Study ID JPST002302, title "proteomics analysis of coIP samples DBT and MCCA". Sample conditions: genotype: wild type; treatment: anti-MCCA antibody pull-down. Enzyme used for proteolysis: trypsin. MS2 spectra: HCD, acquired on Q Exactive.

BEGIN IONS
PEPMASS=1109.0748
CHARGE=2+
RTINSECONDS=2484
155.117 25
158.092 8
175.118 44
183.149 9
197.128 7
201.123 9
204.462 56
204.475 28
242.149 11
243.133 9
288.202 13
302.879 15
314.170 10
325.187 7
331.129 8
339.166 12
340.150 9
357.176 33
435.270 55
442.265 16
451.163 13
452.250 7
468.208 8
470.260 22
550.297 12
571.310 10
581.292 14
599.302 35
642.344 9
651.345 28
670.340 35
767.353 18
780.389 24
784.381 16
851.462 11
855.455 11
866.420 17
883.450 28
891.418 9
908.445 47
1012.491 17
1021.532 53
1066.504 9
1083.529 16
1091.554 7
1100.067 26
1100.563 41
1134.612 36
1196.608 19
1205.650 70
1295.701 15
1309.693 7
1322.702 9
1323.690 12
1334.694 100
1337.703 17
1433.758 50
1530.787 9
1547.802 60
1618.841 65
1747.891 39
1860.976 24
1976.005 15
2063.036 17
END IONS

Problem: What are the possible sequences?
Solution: [Delta:H(2)C(2)]-KSDLEANVEALIQETDFLR
Chance of being right: 0.90
Not ruled out: none found

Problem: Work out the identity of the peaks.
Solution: 155.117: b1, 158.092: y1-NH3, 175.118: y1, 242.149: b2, 243.133: int. LE, 288.202: y2, 314.170: int. LEA, 339.166: b3-H2O, 340.150: b3-NH3, 357.176: b3, 435.270: y3, 442.265: a4, 452.250: b4-H2O, 470.260: b4, 550.297: y4, 571.310: a5, 581.292: b5-H2O, 599.302: b5, 642.344: a6, 651.345: y5, 670.340: b6, 767.353: b7-NH3, 780.389: y6, 784.381: b7, 855.455: a8, 866.420: b8-NH3, 883.450: b8, 891.418: y7-NH3, 908.445: y7, 1012.491: b9, 1021.532: y8, 1066.504: b10-NH3, 1083.529: b10, 1100.067: precursor-H2O^2+, 1100.563: precursor-NH3^2+, 1134.612: y9, 1196.608: b11, 1205.650: y10, 1309.693: b12, 1334.694: y11, 1433.758: y12, 1530.787: y13-NH3, 1547.802: y13, 1618.841: y14, 1747.891: y15, 1860.976: y16, 1976.005: y17, 2063.036: y18